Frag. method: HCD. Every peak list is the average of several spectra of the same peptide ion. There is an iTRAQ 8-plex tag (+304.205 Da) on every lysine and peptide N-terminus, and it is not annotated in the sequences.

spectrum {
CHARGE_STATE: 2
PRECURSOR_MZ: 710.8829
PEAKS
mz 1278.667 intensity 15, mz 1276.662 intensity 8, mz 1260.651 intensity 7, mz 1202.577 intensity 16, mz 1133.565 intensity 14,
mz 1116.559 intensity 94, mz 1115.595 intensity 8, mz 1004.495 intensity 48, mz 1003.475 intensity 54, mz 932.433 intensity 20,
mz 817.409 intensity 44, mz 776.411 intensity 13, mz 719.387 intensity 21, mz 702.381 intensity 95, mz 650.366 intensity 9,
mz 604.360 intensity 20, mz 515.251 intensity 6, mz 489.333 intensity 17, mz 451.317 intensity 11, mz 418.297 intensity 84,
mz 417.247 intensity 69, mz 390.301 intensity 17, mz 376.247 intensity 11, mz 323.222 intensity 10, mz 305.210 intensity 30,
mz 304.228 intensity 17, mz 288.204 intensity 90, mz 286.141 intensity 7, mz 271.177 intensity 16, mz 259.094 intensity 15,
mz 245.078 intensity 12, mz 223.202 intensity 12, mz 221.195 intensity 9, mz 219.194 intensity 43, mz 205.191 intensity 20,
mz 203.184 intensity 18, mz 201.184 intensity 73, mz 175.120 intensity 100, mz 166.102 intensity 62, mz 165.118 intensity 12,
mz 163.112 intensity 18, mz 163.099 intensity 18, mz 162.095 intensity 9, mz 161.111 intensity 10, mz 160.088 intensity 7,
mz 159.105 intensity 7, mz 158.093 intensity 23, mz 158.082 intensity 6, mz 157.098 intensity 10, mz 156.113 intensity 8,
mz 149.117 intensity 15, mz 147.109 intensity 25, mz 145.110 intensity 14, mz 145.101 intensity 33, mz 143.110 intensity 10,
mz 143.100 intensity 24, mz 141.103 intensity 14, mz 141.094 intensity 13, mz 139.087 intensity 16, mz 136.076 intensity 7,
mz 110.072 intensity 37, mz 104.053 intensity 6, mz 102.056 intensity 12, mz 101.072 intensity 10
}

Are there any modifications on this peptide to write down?
No, none to report.

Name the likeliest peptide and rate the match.
LADDGLDELR
Assignment confidence: secure, 99%

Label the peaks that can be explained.
102.06 (E immonium), 158.09 (y1-NH3+), 175.12 (y1+), 245.08 (int. DE), 271.18 (y2-NH3+), 286.14 (int. DGL), 288.20 (y2+), 305.21 (cleaved tag), 390.30 (a1+), 417.25 (y3+), 418.30 (b1+), 489.33 (b2+), 515.25 (y4-NH3+), 604.36 (b3+), 702.38 (y6+), 719.39 (b4+), 776.41 (b5+), 817.41 (y7+), 932.43 (y8+), 1003.48 (y9+), 1004.50 (y9+ iso1), 1133.57 (b8+)